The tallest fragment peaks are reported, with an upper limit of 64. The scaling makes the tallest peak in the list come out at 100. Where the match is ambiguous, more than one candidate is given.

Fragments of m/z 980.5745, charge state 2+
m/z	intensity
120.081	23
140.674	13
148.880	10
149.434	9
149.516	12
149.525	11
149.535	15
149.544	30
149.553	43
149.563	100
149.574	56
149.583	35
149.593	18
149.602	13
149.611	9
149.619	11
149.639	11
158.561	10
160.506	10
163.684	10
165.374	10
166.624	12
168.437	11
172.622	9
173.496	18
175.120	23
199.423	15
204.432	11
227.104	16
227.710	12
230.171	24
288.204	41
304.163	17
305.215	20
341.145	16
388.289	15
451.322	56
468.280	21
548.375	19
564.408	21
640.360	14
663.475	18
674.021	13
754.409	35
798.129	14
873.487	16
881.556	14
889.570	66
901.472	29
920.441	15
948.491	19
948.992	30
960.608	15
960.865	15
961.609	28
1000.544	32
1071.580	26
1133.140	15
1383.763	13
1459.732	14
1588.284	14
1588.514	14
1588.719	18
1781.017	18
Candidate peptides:
1. [TMTpro]-YTANFVAPEVLK[TMTpro] (99%)
Elemental formula: C80[13C]14H148N16[15N]4O24
Precursor mass error: +0.9 ppm
Share of listed intensity explained: 29%
Backbone bonds with an ion: 9 of 11
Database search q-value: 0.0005
Neutral mass: 1959.134 Da
Residues whose order the peaks leave open: T2-A3, P8-E9
Peak identities: 451.322 is y1, 564.408 is y2, 663.475 is y3, 889.570 is y5, 960.608 is y6, 468.280 is b1, 640.360 is b3, 754.409 is b4, 901.472 is b5, 1000.544 is b6, 1071.580 is b7, 873.487 is a5, 120.081 is Imm-F, 305.215 is cleaved tag

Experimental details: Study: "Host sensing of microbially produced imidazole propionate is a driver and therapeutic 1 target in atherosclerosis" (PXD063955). Organism of origin: Mus musculus. The sample was digested using trypsin. Instrument and fragmentation method: Orbitrap Fusion, HCD.